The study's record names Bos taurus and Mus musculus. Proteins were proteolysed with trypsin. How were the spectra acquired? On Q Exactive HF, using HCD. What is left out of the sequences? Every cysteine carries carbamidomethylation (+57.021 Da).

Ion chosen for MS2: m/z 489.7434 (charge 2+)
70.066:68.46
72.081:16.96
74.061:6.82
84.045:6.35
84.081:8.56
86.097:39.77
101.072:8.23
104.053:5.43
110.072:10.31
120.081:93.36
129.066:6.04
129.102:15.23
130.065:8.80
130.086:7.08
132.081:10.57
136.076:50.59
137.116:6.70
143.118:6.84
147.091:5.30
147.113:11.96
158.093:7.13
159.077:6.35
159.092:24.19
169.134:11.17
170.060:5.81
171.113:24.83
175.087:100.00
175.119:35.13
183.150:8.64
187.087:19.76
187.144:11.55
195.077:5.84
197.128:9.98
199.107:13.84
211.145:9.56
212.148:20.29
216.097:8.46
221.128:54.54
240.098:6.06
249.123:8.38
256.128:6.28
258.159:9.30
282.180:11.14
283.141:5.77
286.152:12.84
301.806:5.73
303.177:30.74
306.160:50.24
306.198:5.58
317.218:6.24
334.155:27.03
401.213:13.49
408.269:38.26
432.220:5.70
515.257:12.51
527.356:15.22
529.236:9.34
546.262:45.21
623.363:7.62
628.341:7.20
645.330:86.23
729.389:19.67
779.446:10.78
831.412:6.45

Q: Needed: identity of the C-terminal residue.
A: Residue: arginine (R).

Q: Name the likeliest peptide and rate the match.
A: FWVNEQR (prob. 99%)

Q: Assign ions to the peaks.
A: 175.12 (y1); 303.18 (y2); 432.22 (y3); 546.26 (y4); 645.33 (y5); 831.41 (y6); 334.16 (b2); 158.09 (y1-NH3); 286.15 (y2-NH3); 529.24 (y4-NH3); 306.16 (a2); 72.08 (immonium V); 84.05 (immonium E-H2O); 101.07 (immonium Q); 120.08 (immonium F); 159.09 (immonium W)

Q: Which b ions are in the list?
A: b2.

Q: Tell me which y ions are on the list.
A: y1, y2, y3, y4, y5 and y6.